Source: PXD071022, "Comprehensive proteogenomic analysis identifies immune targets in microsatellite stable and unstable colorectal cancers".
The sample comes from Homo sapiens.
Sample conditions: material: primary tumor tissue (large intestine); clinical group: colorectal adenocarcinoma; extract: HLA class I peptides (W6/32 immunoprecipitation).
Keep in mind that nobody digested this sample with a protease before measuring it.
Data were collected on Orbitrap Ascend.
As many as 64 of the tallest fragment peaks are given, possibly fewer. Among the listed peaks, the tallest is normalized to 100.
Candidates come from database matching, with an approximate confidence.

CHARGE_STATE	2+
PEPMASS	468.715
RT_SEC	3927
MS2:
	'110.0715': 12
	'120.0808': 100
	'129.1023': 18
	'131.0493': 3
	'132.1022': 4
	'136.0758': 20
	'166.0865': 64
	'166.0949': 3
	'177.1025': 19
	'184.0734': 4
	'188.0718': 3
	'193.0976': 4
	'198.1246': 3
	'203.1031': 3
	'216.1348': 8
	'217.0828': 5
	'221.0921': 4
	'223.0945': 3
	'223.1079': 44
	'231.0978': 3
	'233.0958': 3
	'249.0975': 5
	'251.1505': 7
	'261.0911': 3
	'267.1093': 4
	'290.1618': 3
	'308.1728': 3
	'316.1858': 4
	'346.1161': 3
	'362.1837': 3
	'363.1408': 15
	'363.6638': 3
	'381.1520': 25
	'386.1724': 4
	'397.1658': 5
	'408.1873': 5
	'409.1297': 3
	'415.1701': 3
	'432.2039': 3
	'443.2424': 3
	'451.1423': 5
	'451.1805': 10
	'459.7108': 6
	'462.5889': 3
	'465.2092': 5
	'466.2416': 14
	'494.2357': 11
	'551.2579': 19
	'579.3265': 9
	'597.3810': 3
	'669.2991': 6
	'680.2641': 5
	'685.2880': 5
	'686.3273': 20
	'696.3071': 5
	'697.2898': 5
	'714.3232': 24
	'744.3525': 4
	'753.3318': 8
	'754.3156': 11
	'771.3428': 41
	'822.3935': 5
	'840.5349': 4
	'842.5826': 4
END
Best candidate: NEHLGYGF
Conf.: almost certain
Mods: none
Chemical formula: C43H57N11O13
Calculated mass: 935.4137 Da
Explained intensity: 71%
Backbone bonds with an ion: 5 of 7
Source protein: Serine-rich coiled-coil domain-containing protein 2 (CCSER2, Q9H7U1)
Residues: 283-290
Species: Homo sapiens
Observed mass: 935.415 Da
Stretches of unproven order: N1-H3
What each peak is:
166.0865	y1
223.1079	y2
386.1724	y3
381.1520	b3
494.2357	b4
551.2579	b5
714.3232	b6
771.3428	b7
363.1408	b3-18
696.3071	b6-18
697.2898	b6-17
753.3318	b7-18
754.3156	b7-17
466.2416	a4
686.3273	a6
459.7108	prec-18^2+
193.0976	int GY-28
221.0921	int GY
249.0975	int EH-18
251.1505	int HL
267.1093	int EH
308.1728	int HLG
110.0715	imm H
120.0808	imm F
136.0758	imm Y